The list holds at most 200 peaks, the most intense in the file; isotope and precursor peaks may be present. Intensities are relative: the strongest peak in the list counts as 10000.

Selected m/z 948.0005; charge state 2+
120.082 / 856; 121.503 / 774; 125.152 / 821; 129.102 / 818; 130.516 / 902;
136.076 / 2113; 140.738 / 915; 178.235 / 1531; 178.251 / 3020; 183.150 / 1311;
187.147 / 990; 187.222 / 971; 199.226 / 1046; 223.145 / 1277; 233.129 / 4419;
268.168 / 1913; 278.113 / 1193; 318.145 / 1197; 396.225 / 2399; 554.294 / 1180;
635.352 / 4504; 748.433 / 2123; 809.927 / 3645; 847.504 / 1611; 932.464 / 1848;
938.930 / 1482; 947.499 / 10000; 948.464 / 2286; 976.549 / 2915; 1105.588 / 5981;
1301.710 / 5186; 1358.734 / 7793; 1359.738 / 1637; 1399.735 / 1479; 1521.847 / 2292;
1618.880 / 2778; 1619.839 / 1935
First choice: YLPYGPVEEVLPYLSR
Assignment confidence: very high, 99%
Modifications: none
Elemental formula: C91H135N19O25
Calculated monoisotopic mass: 1893.9877 Da
Matched intensity: 43%
Cleavages seen: 8 of 15
Source protein: Proline dehydrogenase 1, mitochondrial (prdh-1, O45228)
Protein positions: 561-576
Species: Caenorhabditis elegans
Residues whose order the peaks leave open: Y1-L2, P3-Y4, P6-V7, P12-R16
Labelled peaks: imm. Y (136.076) | int(PYG) (318.145) | y5 (635.352) | y6 (748.433) | y14²⁺ (809.927) | y7 (847.504) | y8 (976.549) | y9 (1105.588) | y11 (1301.710) | y12 (1358.734) | y12 13C (1359.738)

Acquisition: The sample analysed here came from Caenorhabditis elegans. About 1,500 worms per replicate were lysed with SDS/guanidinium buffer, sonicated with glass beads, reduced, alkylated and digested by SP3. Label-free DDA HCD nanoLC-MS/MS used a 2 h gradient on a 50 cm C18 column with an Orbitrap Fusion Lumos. Sample details: material: whole body; genotype: wild type; treatment: Escherichia coli OP50 (control); time: 12 h post L4 (young adult); medium: peptone-free medium plates. Protease used: trypsin. Recorded with HCD fragmentation (instrument: Orbitrap Fusion Lumos).